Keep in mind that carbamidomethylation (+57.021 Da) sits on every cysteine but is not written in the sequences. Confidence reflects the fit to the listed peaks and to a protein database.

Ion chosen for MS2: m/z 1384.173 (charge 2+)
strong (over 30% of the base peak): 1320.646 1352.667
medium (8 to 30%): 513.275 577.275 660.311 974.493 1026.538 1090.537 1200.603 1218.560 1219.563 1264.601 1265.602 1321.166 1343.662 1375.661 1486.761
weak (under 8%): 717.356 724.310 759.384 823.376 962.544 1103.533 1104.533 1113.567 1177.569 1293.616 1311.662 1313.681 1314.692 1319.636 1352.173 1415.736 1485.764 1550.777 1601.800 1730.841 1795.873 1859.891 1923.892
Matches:
* TITSQWKEEDATLSSPAVVM[Oxidation]PTM[Oxidation]GR (prob. 90%)
Molecular formula: C117H191N31O42S2; Intensity explained: 44%; Taxon: Homo sapiens; Neutral mass: 2766.331 Da; Order taken from the database: T1-W6, K7-E8, A11-L13, P16-V18, P21-R25
Ions assigned: 513.275 is y5-CH4SO; 577.275 is y5; 660.311 is y6-CH4SO; 717.356 is b6; 724.310 is y6; 759.384 is y7-CH4SO; 823.376 is y7; 974.493 is b8; 1026.538 is y10-CH4SO; 1090.537 is y10; 1103.533 is b9; 1104.533 is b9 isotope; 1113.567 is y11-CH4SO; 1177.569 is y11; 1200.603 is y12-CH4SO; 1218.560 is b10; 1219.563 is b10 isotope; 1264.601 is y12; 1265.602 is y12 isotope; 1313.681 is y13-CH4SO; 1314.692 is y13-CH4SO isotope; 1352.173 is precursor-CH4SO²⁺; 1375.661 is precursor-NH3²⁺; 1485.764 is y15-CH4SO; 1486.761 is y15-CH4SO isotope

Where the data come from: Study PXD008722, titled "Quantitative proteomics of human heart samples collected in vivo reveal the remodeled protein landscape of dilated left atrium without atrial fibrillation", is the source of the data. The material is from Homo sapiens. Recorded for this sample: material: right atrium biopsy; clinical group: mitral valve regurgitation; fraction: 9. The protein sample was treated with trypsin for digestion. Instrument = Q Exactive; fragmentation = HCD.